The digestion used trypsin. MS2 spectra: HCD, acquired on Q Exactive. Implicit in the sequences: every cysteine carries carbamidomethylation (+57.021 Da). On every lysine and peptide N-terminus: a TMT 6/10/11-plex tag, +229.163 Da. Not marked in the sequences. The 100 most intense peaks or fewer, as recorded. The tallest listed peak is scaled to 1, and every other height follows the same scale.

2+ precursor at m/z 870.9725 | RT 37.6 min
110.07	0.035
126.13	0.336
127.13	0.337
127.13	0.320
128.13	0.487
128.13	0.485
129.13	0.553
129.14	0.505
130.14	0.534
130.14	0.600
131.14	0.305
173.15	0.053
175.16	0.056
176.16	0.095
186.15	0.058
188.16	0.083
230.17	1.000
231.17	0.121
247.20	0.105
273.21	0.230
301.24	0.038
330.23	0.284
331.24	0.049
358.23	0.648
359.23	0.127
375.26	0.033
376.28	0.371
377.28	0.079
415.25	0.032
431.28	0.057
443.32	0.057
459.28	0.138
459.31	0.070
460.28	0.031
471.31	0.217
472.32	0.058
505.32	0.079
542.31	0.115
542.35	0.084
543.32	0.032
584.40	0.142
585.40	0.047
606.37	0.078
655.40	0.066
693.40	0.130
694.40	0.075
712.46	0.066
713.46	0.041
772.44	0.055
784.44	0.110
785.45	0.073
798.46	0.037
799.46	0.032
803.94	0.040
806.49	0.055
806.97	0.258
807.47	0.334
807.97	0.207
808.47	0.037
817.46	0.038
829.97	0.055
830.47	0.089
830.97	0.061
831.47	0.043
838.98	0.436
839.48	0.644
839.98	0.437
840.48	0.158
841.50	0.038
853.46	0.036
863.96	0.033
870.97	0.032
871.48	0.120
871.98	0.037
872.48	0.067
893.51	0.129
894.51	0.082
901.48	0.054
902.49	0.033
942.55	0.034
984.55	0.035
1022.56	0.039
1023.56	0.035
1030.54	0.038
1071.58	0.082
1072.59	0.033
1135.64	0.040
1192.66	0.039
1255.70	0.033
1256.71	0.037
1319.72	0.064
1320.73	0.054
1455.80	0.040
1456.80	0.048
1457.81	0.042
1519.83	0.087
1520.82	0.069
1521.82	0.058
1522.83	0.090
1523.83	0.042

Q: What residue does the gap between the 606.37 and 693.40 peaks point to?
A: The distance between the peaks is 87.03, which fits the residue mass of serine (S), 87.03.

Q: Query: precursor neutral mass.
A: 1739.930 Da; that is (m/z − 1.00728) times 2.

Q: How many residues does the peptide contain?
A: The peptide is 11 residues long.

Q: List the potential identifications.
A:
  QTM(+15.99)LESLSTEK (confidence 90%)

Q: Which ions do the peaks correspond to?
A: 126.13 (reporter); 127.13 (reporter); 127.13 (reporter); 128.13 (reporter); 128.13 (reporter); 129.13 (reporter); 129.14 (reporter); 130.14 (reporter); 130.14 (reporter); 131.14 (reporter); 230.17 (tag ion); 231.17 (tag ion+i); 330.23 (a1); 331.24 (a1+i); 358.23 (b1); 359.23 (b1+i); 376.28 (y1); 377.28 (y1+i); 431.28 (a2); 459.28 (b2); 460.28 (b2+i); 505.32 (y2); 542.31 (b3-64); 543.32 (b3-64+i); 606.37 (y3); 655.40 (b4-64); 693.40 (y4); 694.40 (y4+i); 784.44 (b5-64); 785.45 (b5-64+i); 806.49 (y5); 838.98 (parent-64(2+)); 839.48 (parent-64(2+)+i); 839.98 (parent-64(2+)+2i); 840.48 (parent-64(2+)+3i); 871.48 (b6-64); 872.48 (b6-64+i); 893.51 (y6); 894.51 (y6+i); 984.55 (b7-64); 1022.56 (y7); 1023.56 (y7+i); 1030.54 (b7-18); 1071.58 (b8-64); 1072.59 (b8-64+i); 1135.64 (y8)

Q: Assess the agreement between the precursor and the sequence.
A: The m/z should be 870.9763 in theory, so the error is -4.4 ppm.

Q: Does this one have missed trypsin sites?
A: There are none.

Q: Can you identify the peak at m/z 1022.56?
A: m/z 1022.56 is labelled y7, which refers to the last 7 residues (ESLSTEK), charge 1+.